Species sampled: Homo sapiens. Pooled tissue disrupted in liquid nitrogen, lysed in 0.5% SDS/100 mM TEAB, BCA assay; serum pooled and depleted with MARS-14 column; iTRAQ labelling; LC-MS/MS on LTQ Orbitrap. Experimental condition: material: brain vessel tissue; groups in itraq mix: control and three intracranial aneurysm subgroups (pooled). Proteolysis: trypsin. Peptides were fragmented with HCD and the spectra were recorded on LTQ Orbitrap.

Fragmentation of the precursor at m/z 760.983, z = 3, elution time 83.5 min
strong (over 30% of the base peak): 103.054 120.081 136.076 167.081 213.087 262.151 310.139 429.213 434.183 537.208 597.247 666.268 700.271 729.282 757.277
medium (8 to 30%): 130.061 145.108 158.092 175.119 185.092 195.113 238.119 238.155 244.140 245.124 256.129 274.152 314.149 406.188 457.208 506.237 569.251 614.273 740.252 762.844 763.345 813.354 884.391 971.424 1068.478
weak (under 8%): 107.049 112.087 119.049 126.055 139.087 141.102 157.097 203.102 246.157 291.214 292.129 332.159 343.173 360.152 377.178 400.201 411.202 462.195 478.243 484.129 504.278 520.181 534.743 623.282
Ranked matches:
- [iTRAQ4plex]-EC[Carbamidomethyl]YC[Carbamidomethyl]PPDFPSALYC[Carbamidomethyl]DSR (prob. 0.90)
Modifications: an iTRAQ 4-plex tag on the N-terminus, carbamidomethylation on C2, carbamidomethylation on C4 and carbamidomethylation on C14
Formula: C95[13C]3H141N24[15N]O32S3
Calculated mass: 2279.9408 Da
Share of listed intensity explained: 74%
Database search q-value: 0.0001
Source protein: Prolargin (PRELP, P51888)
Location: 76-92
Species: Homo sapiens
Observed mass: 2279.927 Da
Residues whose order the peaks leave open: P5-F8
Peak identities: {"112.087": "Imm-R-NH3", "120.081": "Imm-F", "136.076": "Imm-Y", "145.108": "whole tag", "157.097": "internal PS-CO", "158.092": "y1-NH3", "167.081": "internal PS-H2O", "175.119": "y1", "185.092": "internal PS", "195.113": "internal PP", "213.087": "internal PD", "238.119": "internal PSA-H2O", "244.140": "y2-H2O", "245.124": "y2-NH3", "246.157": "a1", "256.129": "internal PSA", "262.151": "y2", "274.152": "b1", "310.139": "internal PPD", "314.149": "internal FPS-H2O", "332.159": "internal FPS", "360.152": "y3-NH3", "377.178": "y3", "406.188": "a2", "434.183": "b2", "457.208": "internal PPDF", "484.129": "internal C[Carbamidomethyl]YC[Carbamidomethyl]", "520.181": "y4-NH3", "534.743": "y9²⁺", "537.208": "y4", "569.251": "a3", "597.247": "b3", "700.271": "y5", "729.282": "a4", "757.277": "b4", "762.844": "y13²⁺", "763.345": "y13²⁺+i", "813.354": "y6", "884.391": "y7", "971.424": "y8", "1068.478": "y9"}